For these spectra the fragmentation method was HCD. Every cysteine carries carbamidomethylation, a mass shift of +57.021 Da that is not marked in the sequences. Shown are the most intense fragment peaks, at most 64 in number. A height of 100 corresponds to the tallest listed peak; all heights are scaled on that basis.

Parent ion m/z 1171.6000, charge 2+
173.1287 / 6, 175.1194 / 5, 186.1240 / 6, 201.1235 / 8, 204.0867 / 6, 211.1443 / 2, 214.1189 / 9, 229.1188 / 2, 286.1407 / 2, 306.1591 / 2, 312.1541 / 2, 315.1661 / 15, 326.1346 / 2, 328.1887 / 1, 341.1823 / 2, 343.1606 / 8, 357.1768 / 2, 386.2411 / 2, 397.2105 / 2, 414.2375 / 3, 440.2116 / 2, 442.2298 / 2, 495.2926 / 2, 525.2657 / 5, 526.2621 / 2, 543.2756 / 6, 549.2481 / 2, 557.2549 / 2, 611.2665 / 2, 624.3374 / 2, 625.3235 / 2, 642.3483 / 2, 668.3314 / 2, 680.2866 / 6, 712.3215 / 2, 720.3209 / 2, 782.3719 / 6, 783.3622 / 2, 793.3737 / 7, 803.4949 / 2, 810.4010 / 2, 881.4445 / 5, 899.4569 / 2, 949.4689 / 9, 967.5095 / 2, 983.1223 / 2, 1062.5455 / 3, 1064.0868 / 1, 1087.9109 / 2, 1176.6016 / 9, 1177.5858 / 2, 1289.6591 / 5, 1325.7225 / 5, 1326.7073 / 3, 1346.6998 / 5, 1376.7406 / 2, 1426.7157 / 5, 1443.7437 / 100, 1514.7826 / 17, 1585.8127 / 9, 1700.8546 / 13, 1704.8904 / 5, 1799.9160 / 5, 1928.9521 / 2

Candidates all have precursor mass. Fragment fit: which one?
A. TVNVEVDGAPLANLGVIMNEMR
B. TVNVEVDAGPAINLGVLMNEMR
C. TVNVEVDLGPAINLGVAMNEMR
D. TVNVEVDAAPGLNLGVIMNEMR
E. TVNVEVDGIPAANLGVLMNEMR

D (TVNVEVDAAPGLNLGVIMNEMR). b and y ions matched in the spectrum: 17 for A, 19 for B, 13 for C, 22 for D and 17 for E.

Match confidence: 99%
Fragment ions: y13 = 1443.7437, y14 = 1514.7826, b3 = 315.1661, y16 = 1700.8546, VN internal = 214.1189, y15 = 1585.8127, y10 = 1176.6016, y8 = 949.4689, NVE internal = 343.1606, b2 = 201.1235, y6 = 793.3737, y5 = 680.2866, b5 = 543.2756, VN-CO internal = 186.1240, a2 = 173.1287, y13-NH3 = 1426.7157, y1 = 175.1194, y12 = 1346.6998, b5-H2O = 525.2657, b9-H2O = 881.4445, y11 = 1289.6591, y17 = 1799.9160, b4 = 414.2375, y9 = 1062.5455, y18 = 1928.9521, b9 = 899.4569, y2 = 306.1591, b6-NH3 = 625.3235, b8-H2O = 810.4010, y4 = 549.2481, PGLNL internal = 495.2926, VE internal = 229.1188, VNVE internal = 442.2298, b6 = 642.3483, VDA internal = 286.1407, a4 = 386.2411, b4-NH3 = 397.2105, b6-H2O = 624.3374, VDAA internal = 357.1768, VEV internal = 328.1887